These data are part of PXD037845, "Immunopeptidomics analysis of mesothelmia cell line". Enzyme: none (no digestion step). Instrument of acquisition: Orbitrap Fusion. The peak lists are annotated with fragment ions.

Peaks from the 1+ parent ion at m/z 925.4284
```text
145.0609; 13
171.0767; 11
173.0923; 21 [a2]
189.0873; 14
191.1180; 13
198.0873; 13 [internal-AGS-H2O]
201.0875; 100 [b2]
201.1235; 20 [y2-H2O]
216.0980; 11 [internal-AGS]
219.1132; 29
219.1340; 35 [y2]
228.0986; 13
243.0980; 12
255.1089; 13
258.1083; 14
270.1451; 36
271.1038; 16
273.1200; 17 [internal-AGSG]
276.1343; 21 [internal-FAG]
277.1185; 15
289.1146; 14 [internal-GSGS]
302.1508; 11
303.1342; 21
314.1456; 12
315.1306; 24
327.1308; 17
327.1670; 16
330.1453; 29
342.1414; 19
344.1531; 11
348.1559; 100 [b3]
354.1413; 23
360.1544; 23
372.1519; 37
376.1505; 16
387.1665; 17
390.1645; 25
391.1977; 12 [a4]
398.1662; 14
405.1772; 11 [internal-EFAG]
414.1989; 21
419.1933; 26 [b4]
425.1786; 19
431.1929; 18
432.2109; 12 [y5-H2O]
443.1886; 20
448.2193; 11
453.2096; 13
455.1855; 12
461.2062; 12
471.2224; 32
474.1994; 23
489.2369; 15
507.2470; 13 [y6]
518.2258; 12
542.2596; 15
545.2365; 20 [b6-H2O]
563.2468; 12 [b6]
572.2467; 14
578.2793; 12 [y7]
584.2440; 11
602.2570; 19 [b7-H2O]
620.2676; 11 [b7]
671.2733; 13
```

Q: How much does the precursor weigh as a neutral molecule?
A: 924.421 Da, the result of (m/z minus 1.00728) times 1.

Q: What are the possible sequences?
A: AEFAGSGSTV
Chance of being right: 99%
Close rivals: -

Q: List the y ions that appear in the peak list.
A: y2, y6 and y7.

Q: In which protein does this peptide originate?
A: Early estrogen-induced gene 1 protein (EEIG1, Q5T9C2), residues 108 to 117.